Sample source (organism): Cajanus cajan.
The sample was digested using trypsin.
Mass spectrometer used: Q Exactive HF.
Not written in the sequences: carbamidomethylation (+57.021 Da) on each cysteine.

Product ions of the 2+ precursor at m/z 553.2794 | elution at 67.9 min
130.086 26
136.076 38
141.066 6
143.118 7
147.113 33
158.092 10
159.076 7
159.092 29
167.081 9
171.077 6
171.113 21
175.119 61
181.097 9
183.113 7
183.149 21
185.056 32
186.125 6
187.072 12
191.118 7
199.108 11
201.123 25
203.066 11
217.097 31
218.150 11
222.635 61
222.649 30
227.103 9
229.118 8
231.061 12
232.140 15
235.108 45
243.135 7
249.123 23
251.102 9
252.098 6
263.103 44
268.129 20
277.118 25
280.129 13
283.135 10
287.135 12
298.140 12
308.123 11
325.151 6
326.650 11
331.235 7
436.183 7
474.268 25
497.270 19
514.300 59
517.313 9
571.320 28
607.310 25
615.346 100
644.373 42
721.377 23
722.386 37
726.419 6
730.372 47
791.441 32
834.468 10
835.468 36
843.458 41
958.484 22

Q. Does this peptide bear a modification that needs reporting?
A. Modifications to report: none.

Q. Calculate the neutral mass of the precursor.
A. Using (m/z − 1.00728) × 2, the mass is 1104.544 Da.

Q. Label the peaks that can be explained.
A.
  175.12 y1 +R
  514.30 y4 +PIE
  615.35 y5 +T
  730.37 y6 +D
  843.46 y7 +L
  958.48 y8 +D
  263.10 b2 +FD
  158.09 y1-17
  287.14 y2-17
  497.27 y4-17
  235.11 a2

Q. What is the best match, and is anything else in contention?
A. FDLDTPIER
Reliability: secure, 99%

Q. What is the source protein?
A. Nuclear pore complex protein Nup205 family (KK1_022186, A0A151TNB9), residues 963 to 971.

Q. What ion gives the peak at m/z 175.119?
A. The annotation at m/z 175.119 is y1, which stands for the last residue (R), charge 1+.